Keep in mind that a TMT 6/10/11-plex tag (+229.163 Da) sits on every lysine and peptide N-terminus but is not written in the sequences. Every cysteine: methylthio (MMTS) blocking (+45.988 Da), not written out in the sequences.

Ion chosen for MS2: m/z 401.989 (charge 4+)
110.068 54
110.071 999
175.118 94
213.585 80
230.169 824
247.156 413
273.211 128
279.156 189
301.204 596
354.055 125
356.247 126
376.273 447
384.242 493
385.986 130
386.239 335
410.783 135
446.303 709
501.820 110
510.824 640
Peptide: AM[+15.9949]HEASKK (confidence 0.99)
Molecular formula: C61[13C]12H124N15[15N]3O19S; Calculated mass: 1603.9324 Da; Explained intensity: 79%; Cleavages seen: 5 of 7; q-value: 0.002; Stretches of unproven order: M2-H3, S6-K7
Peak assignments: {"immonium H": 110.071, "tag ion": 230.169, "a1": 273.211, "b1": 301.204, "y1": 376.273, "b2-CH4SO": 384.242, "p-CH4SO(4+)": 385.986, "y3(2+)": 410.783, "y4(2+)": 446.303, "y5-H2O(2+)": 501.820, "y5(2+)": 510.824}

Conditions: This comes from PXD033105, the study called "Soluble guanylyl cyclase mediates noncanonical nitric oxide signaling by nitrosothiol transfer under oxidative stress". The study's record names Mus musculus and Rattus norvegicus. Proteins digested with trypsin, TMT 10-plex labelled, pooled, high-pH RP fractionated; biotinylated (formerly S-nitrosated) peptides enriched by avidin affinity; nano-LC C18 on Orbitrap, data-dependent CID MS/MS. Proteins were cut into peptides with trypsin. MS used: Q Exactive HF.